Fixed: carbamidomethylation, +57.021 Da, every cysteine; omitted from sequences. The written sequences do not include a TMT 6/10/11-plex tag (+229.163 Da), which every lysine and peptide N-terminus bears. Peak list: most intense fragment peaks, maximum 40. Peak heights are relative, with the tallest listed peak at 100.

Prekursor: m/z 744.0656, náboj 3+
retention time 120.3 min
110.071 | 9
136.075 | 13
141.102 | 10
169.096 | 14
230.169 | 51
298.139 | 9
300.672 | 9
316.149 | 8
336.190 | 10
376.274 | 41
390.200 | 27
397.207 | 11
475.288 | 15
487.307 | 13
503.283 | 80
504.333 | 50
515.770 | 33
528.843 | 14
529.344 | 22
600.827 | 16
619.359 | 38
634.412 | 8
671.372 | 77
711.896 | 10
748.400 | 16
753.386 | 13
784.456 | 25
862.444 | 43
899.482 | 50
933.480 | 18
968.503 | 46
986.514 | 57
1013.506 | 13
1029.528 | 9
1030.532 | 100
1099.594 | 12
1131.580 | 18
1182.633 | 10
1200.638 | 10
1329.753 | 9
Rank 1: CIPALDSITPANEDQK [0.99]
PTMs: only the fixed ones
Precursor error: +1.5 ppm
Share of listed intensity explained: 86%
Protein: 60 kDa heat shock protein, mitochondrial (A0ABI7YC12)
Residues: 437-452
Observed mass: 2229.175 Da
Residues the ladder does not order: P3-A4
Peaks accounted for: internal-PA-CO (141.102); internal-PA (169.096); intact tag (230.169); internal-LDS-H2O (298.139); internal-LDS (316.149); y1+ (376.274); b1+ (390.200); internal-PALD (397.207); a2+ (475.288); y2-NH3+ (487.307); b2+ (503.283); y2+ (504.333); y7++ (515.770); y3+ (619.359); b4+ (671.372); y4+ (748.400); b5+ (784.456); y5+ (862.444); b6+ (899.482); y6+ (933.480); b7-H2O+ (968.503); b7+ (986.514); y7-NH3+ (1013.506); y7+ (1030.532); b8+ (1099.594); y8+ (1131.580); b9-H2O+ (1182.633); b9+ (1200.638)

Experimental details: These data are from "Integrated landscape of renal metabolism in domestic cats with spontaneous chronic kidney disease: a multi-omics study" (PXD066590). Organism of origin: Felis catus. Sample details: material: kidney cortex. enzyme=trypsin. These spectra were measured on Orbitrap Fusion Lumos.